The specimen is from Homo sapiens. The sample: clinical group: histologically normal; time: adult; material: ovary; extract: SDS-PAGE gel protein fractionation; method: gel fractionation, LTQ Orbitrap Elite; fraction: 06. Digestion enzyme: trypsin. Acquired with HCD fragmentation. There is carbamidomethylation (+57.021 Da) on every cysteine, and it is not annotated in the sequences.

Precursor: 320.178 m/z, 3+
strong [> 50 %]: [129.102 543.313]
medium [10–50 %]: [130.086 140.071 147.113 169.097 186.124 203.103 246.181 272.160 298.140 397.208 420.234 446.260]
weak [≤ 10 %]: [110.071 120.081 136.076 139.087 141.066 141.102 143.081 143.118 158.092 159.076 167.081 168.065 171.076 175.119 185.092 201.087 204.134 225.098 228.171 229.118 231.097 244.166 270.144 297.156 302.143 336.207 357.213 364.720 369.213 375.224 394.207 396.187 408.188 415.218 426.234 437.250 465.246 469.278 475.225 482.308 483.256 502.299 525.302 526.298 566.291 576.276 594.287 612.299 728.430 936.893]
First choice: TEGKPAEVK
Posterior probability: 99%
Mods: none
Elemental formula: C41H71N11O15
Monoisotopic mass: 957.5131 Da
Bonds covered: 7 of 8
Protein: Microtubule-associated protein 4 (MAP4, P27816)
Location: 839-847
Order taken from the database: T1-E2
Matched peaks: y(1)-H2O (129.102), y(1)-NH3 (130.086), y(1) (147.113), a(2) (203.103), y(2)-H2O (228.171), b(2) (231.097), y(2) (246.181), y(5)^2 (272.160), int. PAE (298.140), y(6)^2 (336.207), y(3)-H2O (357.213), y(7)^2 (364.720), y(3) (375.224), int. PAEV (397.208), y(8)-H2O^2 (420.234), int. KPAE (426.234), y(4) (446.260), y(5)-H2O (525.302), y(5) (543.313), b(6)-H2O (566.291), y(7) (728.430)